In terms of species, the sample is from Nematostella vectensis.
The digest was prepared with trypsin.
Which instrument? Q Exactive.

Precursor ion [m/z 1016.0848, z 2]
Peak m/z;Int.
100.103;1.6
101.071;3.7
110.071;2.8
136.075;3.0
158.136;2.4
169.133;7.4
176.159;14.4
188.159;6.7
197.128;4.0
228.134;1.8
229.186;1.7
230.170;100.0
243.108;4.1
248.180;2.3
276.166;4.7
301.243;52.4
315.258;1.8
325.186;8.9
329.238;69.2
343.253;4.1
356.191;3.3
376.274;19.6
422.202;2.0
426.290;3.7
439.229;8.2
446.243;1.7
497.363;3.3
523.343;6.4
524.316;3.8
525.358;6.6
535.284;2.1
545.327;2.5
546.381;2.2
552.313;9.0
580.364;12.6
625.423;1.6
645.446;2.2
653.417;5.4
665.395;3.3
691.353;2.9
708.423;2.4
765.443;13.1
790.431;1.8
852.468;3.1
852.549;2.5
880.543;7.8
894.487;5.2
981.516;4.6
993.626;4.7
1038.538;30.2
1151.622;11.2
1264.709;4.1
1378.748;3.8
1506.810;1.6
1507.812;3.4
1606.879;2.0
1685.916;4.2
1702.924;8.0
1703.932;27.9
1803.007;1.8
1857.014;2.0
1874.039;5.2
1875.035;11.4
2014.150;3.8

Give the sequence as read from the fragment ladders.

Given a precursor m/z of 1016.0848 and a charge of 2+, the neutral mass equals 2030.155 Da.

Beginning at water plus a proton (19.018), read the y ions from the C-terminus:
y1 376.274: +357.256 = K(+229.16)
y2 523.343: +147.069 = F
y3 580.364: +57.021 = G
y4 708.423: +128.059 = Q
y5 765.443: +57.020 = G
y6 894.487: +129.044 = E
y7 981.516: +87.029 = S
y8 1038.538: +57.022 = G
y9 1151.622: +113.084 = L/I
y10 1264.709: +113.087 = L/I
y11 1378.748: +114.039 = N
y12 1506.810: +128.062 = Q
y14 1702.924: +196.114 = possibly P + V
MH+ - last y ion: 328.24 = V with the terminal +229.16

The b ions, taken from the N-terminus, build up from a proton (1.007):
b1 329.238: +328.231 = V with the terminal +229.16
b2 426.290: +97.052 = P
b3 525.358: +99.068 = V
b4 653.417: +128.059 = Q
b6 880.543: +227.126 = possibly A + R, or L/I + N, or Q + V
b7 993.626: +113.083 = L/I

Assigned peptide [TMT6plex]-VPVQNLIGSEGQGFK[TMT6plex], theoretical mass 2030.157 Da. The masses do not tell L from I, so that choice is not read from the ladders.

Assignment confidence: 99%
Fragment annotation:
101.071 → Imm-Q
169.133 → internal PV-CO
197.128 → internal PV
228.134 → internal VQ
230.170 → intact tag
243.108 → internal QN
301.243 → a1
325.186 → internal PVQ
329.238 → b1
356.191 → internal QNL
376.274 → y1
426.290 → b2
439.229 → internal PVQN
497.363 → a3
523.343 → y2
525.358 → b3
552.313 → internal PVQNL
580.364 → y3
625.423 → a4
653.417 → b4
665.395 → internal PVQNLI
708.423 → y4
765.443 → y5
852.549 → a6
880.543 → b6
894.487 → y6
981.516 → y7
993.626 → b7
1038.538 → y8
1151.622 → y9
1264.709 → y10
1378.748 → y11
1506.810 → y12
1702.924 → y14